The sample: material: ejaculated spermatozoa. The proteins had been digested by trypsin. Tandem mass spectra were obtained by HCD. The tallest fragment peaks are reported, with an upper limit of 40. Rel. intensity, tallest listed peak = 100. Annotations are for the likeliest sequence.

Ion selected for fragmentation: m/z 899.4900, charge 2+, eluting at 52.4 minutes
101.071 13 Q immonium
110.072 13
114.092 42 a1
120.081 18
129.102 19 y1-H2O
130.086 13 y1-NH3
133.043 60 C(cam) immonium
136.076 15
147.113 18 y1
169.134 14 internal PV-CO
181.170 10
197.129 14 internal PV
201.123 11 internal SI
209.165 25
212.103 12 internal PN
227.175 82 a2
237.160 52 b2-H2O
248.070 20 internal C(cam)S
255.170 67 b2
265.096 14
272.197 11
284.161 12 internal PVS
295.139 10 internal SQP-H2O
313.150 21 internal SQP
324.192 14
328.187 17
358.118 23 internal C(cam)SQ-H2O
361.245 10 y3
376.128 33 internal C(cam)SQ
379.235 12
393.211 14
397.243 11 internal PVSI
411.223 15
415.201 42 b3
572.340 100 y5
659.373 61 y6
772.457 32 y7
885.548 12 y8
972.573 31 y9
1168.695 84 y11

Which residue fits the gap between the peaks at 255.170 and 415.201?
It works out to 160.031, which fits cysteine (C) with carbamidomethylation (residue mass 160.031).

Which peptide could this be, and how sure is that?
1. (ac)-VLC(cam)SQPVSILSPNTLK: 99%

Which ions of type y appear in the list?
y1, y3, y5, y6, y7, y8, y9 and y11.